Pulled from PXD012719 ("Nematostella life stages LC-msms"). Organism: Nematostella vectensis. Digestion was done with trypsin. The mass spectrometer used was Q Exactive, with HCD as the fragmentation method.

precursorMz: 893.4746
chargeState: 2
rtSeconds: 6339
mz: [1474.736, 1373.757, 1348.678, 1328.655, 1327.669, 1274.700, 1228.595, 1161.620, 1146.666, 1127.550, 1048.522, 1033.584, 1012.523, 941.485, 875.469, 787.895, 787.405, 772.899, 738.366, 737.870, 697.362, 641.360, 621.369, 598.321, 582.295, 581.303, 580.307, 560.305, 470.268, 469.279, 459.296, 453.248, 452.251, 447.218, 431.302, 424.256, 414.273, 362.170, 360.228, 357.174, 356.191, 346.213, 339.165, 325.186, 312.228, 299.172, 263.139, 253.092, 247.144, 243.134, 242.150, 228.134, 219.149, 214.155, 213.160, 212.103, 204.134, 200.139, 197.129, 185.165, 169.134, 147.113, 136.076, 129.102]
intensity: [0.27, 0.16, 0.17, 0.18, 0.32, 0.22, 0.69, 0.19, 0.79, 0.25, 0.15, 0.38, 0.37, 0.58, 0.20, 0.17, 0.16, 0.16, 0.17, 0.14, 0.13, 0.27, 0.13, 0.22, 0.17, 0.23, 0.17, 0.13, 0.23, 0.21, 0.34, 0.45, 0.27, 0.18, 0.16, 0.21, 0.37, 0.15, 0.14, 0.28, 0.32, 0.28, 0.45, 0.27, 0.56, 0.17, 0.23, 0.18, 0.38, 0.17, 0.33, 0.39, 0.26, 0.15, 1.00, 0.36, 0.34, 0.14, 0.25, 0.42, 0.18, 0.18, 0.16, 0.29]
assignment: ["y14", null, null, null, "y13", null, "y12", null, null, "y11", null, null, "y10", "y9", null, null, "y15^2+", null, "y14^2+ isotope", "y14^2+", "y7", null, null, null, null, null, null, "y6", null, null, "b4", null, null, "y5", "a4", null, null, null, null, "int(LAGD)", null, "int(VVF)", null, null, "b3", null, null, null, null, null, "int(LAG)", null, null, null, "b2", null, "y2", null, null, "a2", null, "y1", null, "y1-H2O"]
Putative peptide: LVVFVTDAPFHLAGDGK (confidence 90%)
Chemical formula: C84H128N20O23
Intensity explained: 43%
Neutral mass: 1784.935 Da
Residues whose order the peaks leave open: L1-V2, P9-F10, A13-D15